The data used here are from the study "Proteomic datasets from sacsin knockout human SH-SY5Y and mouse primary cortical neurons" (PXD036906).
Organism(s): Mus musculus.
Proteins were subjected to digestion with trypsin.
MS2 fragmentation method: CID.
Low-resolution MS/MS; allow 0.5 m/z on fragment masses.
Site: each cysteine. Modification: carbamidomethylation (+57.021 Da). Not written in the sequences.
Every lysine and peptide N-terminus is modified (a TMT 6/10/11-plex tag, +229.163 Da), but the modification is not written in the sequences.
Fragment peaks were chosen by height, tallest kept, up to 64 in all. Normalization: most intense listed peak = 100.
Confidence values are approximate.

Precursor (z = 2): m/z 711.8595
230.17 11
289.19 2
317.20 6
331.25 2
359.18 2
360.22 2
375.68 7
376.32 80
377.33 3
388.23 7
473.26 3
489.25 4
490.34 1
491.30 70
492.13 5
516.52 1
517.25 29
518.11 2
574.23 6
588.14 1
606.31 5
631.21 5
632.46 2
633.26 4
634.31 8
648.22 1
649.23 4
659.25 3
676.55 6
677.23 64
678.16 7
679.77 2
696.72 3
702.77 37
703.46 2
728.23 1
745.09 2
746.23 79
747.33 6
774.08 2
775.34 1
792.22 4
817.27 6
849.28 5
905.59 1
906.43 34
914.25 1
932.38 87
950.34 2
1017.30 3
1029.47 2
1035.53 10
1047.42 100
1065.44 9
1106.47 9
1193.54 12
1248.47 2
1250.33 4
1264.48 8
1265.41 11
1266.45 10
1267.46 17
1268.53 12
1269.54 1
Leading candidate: SAEGGDADDK (0.99)
Matched intensity: 81% | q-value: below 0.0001 | Protein: Plasma membrane calcium-transporting ATPase 2 (Atp2b2, Q9R0K7) | Position in protein: 319-328 | Neutral mass: 1421.704 Da | Order not shown by the fragments: none
What each peak is: 289.19 -> a1, 317.20 -> b1, 359.18 -> y1-NH3, 376.32 -> y1, 377.33 -> y1 13C, 388.23 -> b2, 473.26 -> y2-H2O, 489.25 -> a3, 491.30 -> y2, 492.13 -> y2 13C, 517.25 -> b3, 518.11 -> b3 13C, 574.23 -> b4, 606.31 -> y3, 631.21 -> b5, 659.25 -> y4-H2O, 677.23 -> y4, 678.16 -> y4 13C, 702.77 -> precursor-H2O^2+, 746.23 -> b6, 747.33 -> b6 13C, 817.27 -> b7, 849.28 -> y6, 906.43 -> y7, 932.38 -> b8, 1035.53 -> y8, 1047.42 -> b9, 1106.47 -> y9